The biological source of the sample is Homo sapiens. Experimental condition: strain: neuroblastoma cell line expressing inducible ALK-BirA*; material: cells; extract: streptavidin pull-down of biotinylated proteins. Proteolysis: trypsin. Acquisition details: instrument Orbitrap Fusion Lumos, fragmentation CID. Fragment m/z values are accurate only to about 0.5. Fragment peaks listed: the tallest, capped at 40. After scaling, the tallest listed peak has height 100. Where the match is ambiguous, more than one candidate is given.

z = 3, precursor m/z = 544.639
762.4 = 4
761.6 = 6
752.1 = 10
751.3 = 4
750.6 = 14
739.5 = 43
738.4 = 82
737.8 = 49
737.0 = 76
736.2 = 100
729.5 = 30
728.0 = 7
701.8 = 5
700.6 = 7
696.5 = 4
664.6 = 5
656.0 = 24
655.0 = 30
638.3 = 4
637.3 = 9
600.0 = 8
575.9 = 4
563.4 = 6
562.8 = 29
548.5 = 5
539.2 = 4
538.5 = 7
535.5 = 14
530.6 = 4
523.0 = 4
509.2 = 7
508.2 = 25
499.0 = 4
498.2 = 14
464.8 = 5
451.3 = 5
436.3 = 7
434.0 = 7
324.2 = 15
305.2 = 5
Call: [TMTpro]-EK[TMTpro]EEWFR (fairly high, 95%)
Bond coverage: 4 of 6 | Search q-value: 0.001 | Organism: Homo sapiens
Fragment matches:
762.4 = 4 none
761.6 = 6 none
752.1 = 10 none
751.3 = 4 none
750.6 = 14 none
739.5 = 43 none
738.4 = 82 none
737.8 = 49 none
737.0 = 76 none
736.2 = 100 none
729.5 = 30 b6 2+
728.0 = 7 none
701.8 = 5 none
700.6 = 7 none
696.5 = 4 none
664.6 = 5 none
656.0 = 24 none
655.0 = 30 none
638.3 = 4 y4 iso1
637.3 = 9 y4
600.0 = 8 y6 2+
575.9 = 4 none
563.4 = 6 none
562.8 = 29 b4 2+
548.5 = 5 none
539.2 = 4 none
538.5 = 7 none
535.5 = 14 none
530.6 = 4 none
523.0 = 4 none
509.2 = 7 y3 iso1
508.2 = 25 y3
499.0 = 4 none
498.2 = 14 b3 2+
464.8 = 5 none
451.3 = 5 none
436.3 = 7 none
434.0 = 7 none
324.2 = 15 none
305.2 = 5 none